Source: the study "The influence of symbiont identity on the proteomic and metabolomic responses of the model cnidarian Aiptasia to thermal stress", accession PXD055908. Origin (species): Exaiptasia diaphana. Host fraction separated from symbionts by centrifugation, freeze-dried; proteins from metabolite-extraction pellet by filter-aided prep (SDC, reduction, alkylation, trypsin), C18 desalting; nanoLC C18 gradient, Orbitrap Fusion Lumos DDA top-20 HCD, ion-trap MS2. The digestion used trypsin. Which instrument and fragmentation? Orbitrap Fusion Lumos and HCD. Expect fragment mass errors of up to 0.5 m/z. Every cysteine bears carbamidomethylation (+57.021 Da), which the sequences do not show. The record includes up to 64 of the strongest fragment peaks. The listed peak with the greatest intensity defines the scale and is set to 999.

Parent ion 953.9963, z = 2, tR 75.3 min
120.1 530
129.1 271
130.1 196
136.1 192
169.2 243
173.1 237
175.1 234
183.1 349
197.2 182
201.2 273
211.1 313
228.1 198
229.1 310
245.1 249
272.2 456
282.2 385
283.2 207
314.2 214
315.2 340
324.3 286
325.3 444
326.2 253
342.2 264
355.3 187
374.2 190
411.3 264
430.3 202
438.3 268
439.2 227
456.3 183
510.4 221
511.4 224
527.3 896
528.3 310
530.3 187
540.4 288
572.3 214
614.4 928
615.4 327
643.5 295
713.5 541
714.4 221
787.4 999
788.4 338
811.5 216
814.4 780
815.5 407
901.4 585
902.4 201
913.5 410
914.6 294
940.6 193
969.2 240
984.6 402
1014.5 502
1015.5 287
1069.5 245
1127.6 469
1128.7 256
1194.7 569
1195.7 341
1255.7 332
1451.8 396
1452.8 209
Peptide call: [Acetyl]-VSLNPVQILNPGAEEER
Chance of being right: 0.99
Elemental formula: C82H135N23O29; Error: -0.8 ppm; Share of listed intensity explained: 32%; Bonds covered: 9 of 16; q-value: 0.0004; Organism: Exaiptasia diaphana; Measured neutral mass: 1905.978 Da
Identified fragments: 175.1 = y1 | 201.2 = a2 | 211.1 = b2-H2O | 229.1 = b2 | 314.2 = a3 | 324.3 = b3-H2O | 342.2 = b3 | 438.3 = b4-H2O | 456.3 = b4 | 787.4 = y7 | 788.4 = y7 isotope | 901.4 = y8 | 902.4 = y8 isotope | 1014.5 = y9 | 1015.5 = y9 isotope | 1127.6 = y10 | 1128.7 = y10 isotope | 1255.7 = y11 | 1451.8 = y13 | 1452.8 = y13 isotope